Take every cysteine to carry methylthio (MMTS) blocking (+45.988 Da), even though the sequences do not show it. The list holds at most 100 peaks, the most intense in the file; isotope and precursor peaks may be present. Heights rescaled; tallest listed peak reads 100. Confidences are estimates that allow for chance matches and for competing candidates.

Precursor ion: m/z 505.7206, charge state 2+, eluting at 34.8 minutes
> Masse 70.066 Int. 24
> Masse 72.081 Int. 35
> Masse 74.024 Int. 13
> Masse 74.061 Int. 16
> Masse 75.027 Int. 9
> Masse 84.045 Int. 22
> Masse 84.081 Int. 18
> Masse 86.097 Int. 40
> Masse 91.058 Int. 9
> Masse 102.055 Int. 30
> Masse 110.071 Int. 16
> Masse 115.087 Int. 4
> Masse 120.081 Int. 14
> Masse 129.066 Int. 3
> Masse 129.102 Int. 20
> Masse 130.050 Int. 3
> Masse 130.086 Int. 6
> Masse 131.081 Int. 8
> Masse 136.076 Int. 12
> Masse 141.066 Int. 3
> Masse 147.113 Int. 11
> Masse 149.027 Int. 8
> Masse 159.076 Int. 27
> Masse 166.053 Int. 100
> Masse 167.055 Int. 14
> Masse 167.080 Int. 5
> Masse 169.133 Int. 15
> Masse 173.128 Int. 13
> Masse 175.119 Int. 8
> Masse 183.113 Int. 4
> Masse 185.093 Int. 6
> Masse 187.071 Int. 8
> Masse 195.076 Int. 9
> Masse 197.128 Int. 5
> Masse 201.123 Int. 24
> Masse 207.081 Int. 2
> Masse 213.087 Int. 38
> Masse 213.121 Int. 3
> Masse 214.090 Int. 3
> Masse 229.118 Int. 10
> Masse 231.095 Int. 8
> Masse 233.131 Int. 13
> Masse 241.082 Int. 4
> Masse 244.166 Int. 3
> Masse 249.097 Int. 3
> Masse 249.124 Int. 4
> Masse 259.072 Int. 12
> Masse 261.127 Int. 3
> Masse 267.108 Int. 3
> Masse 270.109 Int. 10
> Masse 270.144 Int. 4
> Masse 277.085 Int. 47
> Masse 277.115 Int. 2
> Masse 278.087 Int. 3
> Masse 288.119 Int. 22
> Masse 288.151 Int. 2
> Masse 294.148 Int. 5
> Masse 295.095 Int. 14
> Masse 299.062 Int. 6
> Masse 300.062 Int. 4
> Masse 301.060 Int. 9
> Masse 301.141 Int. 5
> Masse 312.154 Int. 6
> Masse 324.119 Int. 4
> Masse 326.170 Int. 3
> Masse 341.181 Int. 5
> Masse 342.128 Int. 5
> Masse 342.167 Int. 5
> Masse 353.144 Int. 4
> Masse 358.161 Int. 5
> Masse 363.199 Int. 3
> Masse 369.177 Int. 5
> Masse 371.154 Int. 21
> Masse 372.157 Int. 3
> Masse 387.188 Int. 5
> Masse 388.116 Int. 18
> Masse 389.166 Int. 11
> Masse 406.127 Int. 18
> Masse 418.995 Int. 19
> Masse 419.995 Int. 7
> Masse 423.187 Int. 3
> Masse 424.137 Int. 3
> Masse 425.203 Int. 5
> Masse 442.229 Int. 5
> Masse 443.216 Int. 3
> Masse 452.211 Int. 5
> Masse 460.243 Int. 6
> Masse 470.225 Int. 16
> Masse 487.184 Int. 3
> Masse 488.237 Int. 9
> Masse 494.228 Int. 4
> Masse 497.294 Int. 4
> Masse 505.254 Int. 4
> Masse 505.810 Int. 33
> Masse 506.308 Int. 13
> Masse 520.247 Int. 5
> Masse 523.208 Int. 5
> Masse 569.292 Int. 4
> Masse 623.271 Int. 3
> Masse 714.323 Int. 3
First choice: TGETVVEEM[Oxidation] (prob. 99%)
Modified residues: oxidation on M9 | Elemental formula: C40H67N9O19S | Error: -0.7 ppm | Explained intensity: 42% | From protein: PHD finger protein 3 (PHF3, Q92576) | Residues: 304-312 | Observed mass: 1009.427 Da | Order not shown by the fragments: T1-G2
Identified fragments: immonium V 72.081; a1 74.061; immonium E-H2O 84.045; immonium E 102.055; a2 131.081; b2-H2O 141.066; b2 159.076; y1 166.053; y1 iso1 167.055; b3-H2O 270.109; y2-H2O 277.085; y2-H2O iso1 278.087; b3 288.119; y2 295.095; internal VEE 358.161; b4-H2O 371.154; b4-H2O iso1 372.157; internal GETV 387.188; b4 389.166; y3-H2O 406.127; y3 424.137; a5 460.243; b5-H2O 470.225; b5 488.237; y4 523.208; b6-H2O 569.292

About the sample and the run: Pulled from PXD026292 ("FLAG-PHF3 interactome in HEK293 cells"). This one is from Homo sapiens. Sample conditions: strain: HEK293T; material: cells (anti-FLAG immunoprecipitate); time: 48 h after transfection; extract: glycine eluate, trypsin digest. The protease used was trypsin. The peptide ions were fragmented by HCD; the mass spectrometer was Q Exactive.